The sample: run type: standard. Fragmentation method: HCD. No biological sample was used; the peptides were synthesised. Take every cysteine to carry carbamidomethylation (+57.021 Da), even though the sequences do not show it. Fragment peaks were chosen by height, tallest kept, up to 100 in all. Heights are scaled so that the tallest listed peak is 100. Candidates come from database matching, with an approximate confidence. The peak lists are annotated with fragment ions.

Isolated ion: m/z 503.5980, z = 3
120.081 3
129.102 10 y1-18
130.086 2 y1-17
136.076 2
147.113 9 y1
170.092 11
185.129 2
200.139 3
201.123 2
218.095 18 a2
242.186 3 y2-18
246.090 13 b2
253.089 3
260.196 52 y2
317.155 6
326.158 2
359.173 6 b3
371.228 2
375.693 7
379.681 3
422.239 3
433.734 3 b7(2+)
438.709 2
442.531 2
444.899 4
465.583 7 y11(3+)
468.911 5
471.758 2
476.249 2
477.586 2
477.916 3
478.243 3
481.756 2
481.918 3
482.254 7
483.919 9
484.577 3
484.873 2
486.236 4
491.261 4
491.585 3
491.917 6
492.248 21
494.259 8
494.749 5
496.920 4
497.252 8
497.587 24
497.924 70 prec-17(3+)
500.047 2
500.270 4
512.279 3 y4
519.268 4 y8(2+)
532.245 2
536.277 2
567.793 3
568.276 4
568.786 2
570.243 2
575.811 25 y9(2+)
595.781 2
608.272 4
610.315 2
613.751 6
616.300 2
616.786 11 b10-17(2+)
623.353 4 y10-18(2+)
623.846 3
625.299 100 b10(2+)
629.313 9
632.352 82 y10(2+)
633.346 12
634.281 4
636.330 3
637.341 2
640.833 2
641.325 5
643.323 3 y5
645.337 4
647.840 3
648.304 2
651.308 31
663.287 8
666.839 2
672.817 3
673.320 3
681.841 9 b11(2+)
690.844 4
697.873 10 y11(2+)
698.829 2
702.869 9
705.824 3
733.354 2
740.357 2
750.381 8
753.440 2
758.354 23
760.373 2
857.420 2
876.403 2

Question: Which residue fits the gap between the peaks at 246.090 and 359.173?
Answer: Gap: 113.083 | Match: leucine or isoleucine (L/I) | Residue mass: 113.084

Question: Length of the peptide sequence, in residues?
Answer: 12 amino acid residues.

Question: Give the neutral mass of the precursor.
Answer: The calculation (m/z − 1.00728) × 3 returns 1507.772 Da.

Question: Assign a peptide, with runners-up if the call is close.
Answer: NMLIRTHMHDLK [secure]